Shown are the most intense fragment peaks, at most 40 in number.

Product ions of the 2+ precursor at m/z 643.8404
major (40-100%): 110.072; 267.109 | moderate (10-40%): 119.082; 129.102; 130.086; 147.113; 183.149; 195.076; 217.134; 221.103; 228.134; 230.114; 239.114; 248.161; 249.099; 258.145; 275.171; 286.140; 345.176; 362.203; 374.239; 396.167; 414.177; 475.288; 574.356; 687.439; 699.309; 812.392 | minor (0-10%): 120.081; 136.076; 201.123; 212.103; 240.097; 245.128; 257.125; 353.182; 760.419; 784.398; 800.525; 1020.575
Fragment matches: 110.072 [imm(H)]; 267.109 [b2]; 239.114 [a2]; 147.113 [y1]; 129.102 [y1-H2O]; 362.203 [y3]; 396.167 [b3-H2O]; 249.099 [b2-H2O]; 130.086 [y1-NH3]; 248.161 [y2]; 812.392 [b7]; 475.288 [y4]; 699.309 [b6]; 228.134 [internal-IN]; 345.176 [y3-NH3]; 414.177 [b3]; 286.140 [internal-IDG]; 1020.575 [y9]; 120.081 [imm(F)]; 784.398 [a7]; 760.419 [y7]
Suggested sequence: HEFIDGIINTK - 99%
Modified residues: none
Molecular formula: C58H91N15O18
Monoisotopic mass: 1285.6667 Da
Backbone bonds with an ion: 8 of 10
Precursor neutral mass: 1285.666 Da
Residues the ladder does not order: H1-E2, D5-G6

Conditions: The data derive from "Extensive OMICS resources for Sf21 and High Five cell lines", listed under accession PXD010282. The study's record names Spodoptera frugiperda and Trichoplusia ni. Conditions of this sample: strain: Sf21; material: cells; extract: tryptic peptides, high pH reversed-phase prefractionated; method: MaxQuant Andromeda peak list, HCD FTMS. Digest: trypsin. Multiply charged fragments may be listed at their singly charged m/z, since the data were charge-deconvoluted.